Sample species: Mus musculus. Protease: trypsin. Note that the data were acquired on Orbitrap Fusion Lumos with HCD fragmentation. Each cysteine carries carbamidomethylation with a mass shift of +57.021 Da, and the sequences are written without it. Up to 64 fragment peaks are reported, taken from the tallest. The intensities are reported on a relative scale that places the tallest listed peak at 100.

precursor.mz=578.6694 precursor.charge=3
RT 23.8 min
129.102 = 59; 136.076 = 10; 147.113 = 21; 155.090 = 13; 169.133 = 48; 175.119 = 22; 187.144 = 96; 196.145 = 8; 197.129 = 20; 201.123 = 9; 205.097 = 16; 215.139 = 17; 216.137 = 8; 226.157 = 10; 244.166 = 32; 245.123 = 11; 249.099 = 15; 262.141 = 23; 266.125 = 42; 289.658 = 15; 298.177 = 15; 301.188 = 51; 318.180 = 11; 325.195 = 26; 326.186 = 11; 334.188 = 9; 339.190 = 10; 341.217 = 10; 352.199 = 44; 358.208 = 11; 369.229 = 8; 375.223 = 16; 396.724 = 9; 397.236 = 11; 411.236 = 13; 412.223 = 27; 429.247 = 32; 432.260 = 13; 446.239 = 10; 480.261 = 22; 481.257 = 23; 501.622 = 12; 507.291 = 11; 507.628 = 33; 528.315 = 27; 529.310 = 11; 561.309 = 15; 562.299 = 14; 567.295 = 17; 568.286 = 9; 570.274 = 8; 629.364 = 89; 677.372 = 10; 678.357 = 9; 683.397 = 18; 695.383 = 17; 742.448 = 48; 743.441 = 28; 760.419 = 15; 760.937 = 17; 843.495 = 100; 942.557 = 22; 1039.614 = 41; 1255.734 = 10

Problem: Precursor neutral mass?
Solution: 1732.986 Da, calculated as (m/z − 1.00728) × 3.

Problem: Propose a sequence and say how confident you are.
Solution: TLHQSKPVTITVQGPK - firm, 99%

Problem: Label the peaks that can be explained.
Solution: y1-H2O 129.10; y1 147.11; a2 187.14; b2-H2O 197.13; int. VT 201.12; b2 215.14; int. SK 216.14; y2-H2O 226.16; y2 244.17; int. HQ 266.13; int. PVT 298.18; y3 301.19; b3-H2O 334.19; b6-H2O^2 339.19; b3 352.20; b7^2 396.72; y4-H2O 411.24; y4-NH3 412.22; y4 429.25; b4 480.26; y14^3 507.29; y5 528.32; b5 567.30; y6 629.36; b6-H2O 677.37; b6-NH3 678.36; y13-NH3^2 683.40; b6 695.38; y7 742.45; y8 843.50; y9 942.56; y10 1039.61